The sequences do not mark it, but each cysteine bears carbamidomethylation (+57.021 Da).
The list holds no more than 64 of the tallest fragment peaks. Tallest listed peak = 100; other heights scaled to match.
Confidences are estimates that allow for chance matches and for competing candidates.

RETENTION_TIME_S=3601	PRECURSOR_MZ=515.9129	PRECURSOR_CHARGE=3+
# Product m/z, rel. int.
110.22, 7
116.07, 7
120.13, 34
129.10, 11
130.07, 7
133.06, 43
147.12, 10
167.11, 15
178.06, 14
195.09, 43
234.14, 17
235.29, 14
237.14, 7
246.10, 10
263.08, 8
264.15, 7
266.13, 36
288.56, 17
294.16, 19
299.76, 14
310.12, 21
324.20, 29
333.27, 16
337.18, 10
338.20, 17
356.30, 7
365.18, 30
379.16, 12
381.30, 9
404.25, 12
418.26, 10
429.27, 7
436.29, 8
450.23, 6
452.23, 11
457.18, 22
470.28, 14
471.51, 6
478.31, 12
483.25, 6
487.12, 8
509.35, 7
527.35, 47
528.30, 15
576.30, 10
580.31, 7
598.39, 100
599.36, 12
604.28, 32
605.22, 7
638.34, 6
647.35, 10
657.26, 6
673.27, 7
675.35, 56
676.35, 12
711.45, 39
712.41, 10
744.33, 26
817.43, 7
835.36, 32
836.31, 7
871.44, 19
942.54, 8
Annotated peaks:
mz,ion
147.12,y1 +K
234.14,y2 +S
333.27,y3 +V
470.28,y4 +H
527.35,y5 +G
598.39,y6 +A
299.76,y6^2+
711.45,y7 +L
356.30,y7^2+
871.44,y8 +C
436.29,y8^2+
942.54,y9 +A
195.09,b2 +GH
310.12,b3 +D
457.18,b4 +F
604.28,b5 +F
675.35,b6 +A
338.20,b6^2+
835.36,b7 +C
418.26,b7^2+
129.10,y1-H2O
452.23,y4-H2O
509.35,y5-H2O
580.31,y6-H2O
657.26,b6-H2O
817.43,b7-H2O
429.27,a4
576.30,a5
647.35,a6
167.11,a2 or y3^2+
110.22,imm H
120.13,imm F
528.30,y5 13C
599.36,y6 13C
605.22,b5 13C
712.41,y7 13C
836.31,b7 13C
Likeliest peptide: GHDFFACLAGHVSK
Assignment confidence: 99%
Competing matches: none close
Modified residues: only the fixed ones
Matched intensity: 65%
Bonds covered: 12 of 13
Measured neutral mass: 1544.717 Da
Residues the ladder does not order: G1-H2

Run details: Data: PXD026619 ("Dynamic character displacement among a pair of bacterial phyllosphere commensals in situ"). The study covers Rhizobium sp. Leaf68 and Sphingomonas sp. Leaf257. The proteins had been digested by trypsin. These are HCD spectra acquired on Orbitrap Fusion. Fragments were measured at unit resolution, so match them within 0.5 m/z.